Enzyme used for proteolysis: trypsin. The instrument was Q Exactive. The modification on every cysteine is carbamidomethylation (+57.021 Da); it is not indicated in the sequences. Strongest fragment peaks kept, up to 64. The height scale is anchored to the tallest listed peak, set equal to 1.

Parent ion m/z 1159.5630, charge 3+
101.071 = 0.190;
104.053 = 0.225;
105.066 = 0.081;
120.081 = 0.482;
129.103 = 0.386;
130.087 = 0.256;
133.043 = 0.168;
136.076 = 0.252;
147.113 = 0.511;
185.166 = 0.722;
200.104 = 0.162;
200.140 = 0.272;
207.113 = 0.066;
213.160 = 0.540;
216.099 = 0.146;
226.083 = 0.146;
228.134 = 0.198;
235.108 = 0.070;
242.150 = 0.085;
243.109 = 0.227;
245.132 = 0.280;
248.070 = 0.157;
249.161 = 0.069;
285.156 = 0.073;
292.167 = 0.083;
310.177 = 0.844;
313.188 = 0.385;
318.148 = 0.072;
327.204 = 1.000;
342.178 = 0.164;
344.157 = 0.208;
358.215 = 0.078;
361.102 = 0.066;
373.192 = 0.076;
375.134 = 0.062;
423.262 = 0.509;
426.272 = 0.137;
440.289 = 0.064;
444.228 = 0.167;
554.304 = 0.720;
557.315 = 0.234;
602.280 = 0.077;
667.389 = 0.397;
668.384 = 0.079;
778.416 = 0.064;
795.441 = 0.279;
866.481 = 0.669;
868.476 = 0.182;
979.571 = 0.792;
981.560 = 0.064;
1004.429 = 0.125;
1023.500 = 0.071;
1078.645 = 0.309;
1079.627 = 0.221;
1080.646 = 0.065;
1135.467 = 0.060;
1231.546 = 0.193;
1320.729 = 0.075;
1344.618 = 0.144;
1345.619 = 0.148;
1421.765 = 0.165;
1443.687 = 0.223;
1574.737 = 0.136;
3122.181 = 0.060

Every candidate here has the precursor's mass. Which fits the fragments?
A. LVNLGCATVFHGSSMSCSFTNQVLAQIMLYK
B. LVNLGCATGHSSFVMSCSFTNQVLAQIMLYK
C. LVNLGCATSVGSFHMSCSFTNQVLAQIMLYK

Candidate B.

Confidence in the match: secure, 99%
Ion assignments:
Q immonium: 101.07
M immonium: 104.05
F immonium: 120.08
y1-H2O: 129.10
y1-NH3: 130.09
C(cam) immonium: 133.04
Y immonium: 136.08
y1: 147.11
a2: 185.17
internal-AQ: 200.10
internal-NL-CO: 200.14
internal-SF-CO: 207.11
b2: 213.16
internal-TN: 216.10
internal-NL: 228.13
internal-SF: 235.11
internal-QI: 242.15
internal-NQ: 243.11
internal-IM: 245.13
internal-SC: 248.07
internal-NLG: 285.16
y2-H2O: 292.17
y2: 310.18
internal-LAQ: 313.19
internal-VMS: 318.15
b3: 327.20
internal-NQV: 342.18
internal-TNQ: 344.16
internal-IML: 358.22
internal-QIM: 373.19
y3: 423.26
internal-LAQI: 426.27
b4: 440.29
internal-AQIM: 444.23
y4: 554.30
y5: 667.39
y6-NH3: 778.42
y6: 795.44
y7: 866.48
y8: 979.57
b10: 1023.50
y9: 1078.65
y11: 1320.73
b13: 1344.62
b13 13C: 1345.62
y12: 1421.77
b14: 1443.69
b15: 1574.74